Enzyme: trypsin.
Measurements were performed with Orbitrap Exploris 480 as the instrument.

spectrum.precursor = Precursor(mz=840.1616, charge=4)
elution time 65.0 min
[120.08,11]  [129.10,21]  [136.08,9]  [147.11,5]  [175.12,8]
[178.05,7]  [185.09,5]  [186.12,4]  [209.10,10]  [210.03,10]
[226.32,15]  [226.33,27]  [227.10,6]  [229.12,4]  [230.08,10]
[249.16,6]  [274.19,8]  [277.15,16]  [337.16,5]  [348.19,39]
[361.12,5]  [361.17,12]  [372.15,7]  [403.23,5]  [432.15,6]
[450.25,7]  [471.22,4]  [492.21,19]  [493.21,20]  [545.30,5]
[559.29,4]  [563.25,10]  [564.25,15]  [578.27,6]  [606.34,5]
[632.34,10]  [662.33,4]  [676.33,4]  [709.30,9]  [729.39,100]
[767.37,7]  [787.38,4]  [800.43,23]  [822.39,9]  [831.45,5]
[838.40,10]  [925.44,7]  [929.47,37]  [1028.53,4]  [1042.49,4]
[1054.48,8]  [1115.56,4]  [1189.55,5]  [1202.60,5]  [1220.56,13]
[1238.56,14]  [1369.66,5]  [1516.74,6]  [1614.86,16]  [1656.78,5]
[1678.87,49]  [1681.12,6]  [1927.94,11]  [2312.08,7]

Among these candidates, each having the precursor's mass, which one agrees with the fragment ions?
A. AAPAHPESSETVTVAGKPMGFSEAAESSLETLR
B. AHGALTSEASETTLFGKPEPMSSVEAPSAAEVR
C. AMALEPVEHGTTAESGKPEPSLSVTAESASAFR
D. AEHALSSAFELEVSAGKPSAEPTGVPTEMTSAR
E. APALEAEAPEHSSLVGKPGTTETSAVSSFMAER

Final answer: B, AHGALTSEASETTLFGKPEPMSSVEAPSAAEVR. Count of matched b and y ions: 2 for A, 24 for B, 3 for C, 2 for D and 1 for E.

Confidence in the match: very high
Interpreted peaks: y7+ at 729.39; y9+ at 929.47; y8+ at 800.43; b13-H2O+ at 1238.56; b19+ at 1927.94; imm(F) at 120.08; y6+ at 632.34; b9+ at 838.40; b2+ at 209.10; y1+ at 175.12; y2+ at 274.19; b11+ at 1054.48; b8+ at 767.37; b23-H2O+ at 2312.08; b10+ at 925.44; b5+ at 450.25; int(PE) at 227.10; b12++ at 578.27; b15+ at 1516.74; y12+ at 1202.60; y5+ at 545.30; b14+ at 1369.66; int(PS) at 185.09; y3+ at 403.23; b4+ at 337.16; y16+ at 1656.78; b14-H2O++ at 676.33; int(GK) at 186.12; y10+ at 1028.53; y11+ at 1115.56; int(VE) at 229.12; b16++ at 787.38